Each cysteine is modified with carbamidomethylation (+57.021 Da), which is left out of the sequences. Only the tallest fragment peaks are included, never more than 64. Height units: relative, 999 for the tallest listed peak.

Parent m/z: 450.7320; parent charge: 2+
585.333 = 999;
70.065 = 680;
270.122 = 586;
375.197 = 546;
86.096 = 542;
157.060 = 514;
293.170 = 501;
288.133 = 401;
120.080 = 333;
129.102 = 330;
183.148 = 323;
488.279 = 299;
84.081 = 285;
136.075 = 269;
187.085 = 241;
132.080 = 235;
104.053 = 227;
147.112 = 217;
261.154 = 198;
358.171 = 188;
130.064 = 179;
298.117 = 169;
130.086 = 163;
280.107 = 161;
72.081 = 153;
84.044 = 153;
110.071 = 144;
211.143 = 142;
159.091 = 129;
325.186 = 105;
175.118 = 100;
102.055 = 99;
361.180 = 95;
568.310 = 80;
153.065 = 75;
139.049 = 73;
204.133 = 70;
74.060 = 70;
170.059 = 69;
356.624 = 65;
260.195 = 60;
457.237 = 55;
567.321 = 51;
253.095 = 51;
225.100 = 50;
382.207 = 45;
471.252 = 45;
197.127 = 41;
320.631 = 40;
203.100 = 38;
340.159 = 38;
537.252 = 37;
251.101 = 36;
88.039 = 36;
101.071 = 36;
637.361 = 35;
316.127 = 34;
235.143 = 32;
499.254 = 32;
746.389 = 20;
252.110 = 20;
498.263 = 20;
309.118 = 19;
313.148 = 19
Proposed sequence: EWPINGGK [almost certain]
Modifications: none; Chemical formula: C41H61N11O12; Calculated mass: 899.4501 Da; Error: -0.7 ppm; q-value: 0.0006; Measured neutral mass: 899.449 Da; Order not fixed by the main ion series: E1-W2
Annotation:
- immonium P, 70.07
- immonium E-H2O, 84.04
- immonium K-NH3, 84.08
- immonium L/I, 86.10
- a1, 102.06
- y1-H2O, 129.10
- y1-NH3, 130.09
- y1, 147.11
- immonium W, 159.09
- int PI-CO, 183.15
- y2, 204.13
- int PI, 211.14
- y3, 261.15
- a2, 288.13
- y6 2+, 293.17
- b2-H2O, 298.12
- b2, 316.13
- int PIN, 325.19
- y4-NH3, 358.17
- y4, 375.20
- int PING, 382.21
- y5-NH3, 471.25
- y5, 488.28
- y6-NH3, 568.31
- y6, 585.33

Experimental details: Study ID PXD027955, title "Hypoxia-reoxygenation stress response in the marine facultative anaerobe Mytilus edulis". Organism(s): Mytilus edulis. The sample: material: digestive gland mitochondria; extract: phosphoprotein enrichment; treatment: hypoxia-reoxygenation (10 min anoxia, 15 min reoxygenation). The digest was prepared with trypsin. Tandem mass spectra were obtained on Q Exactive.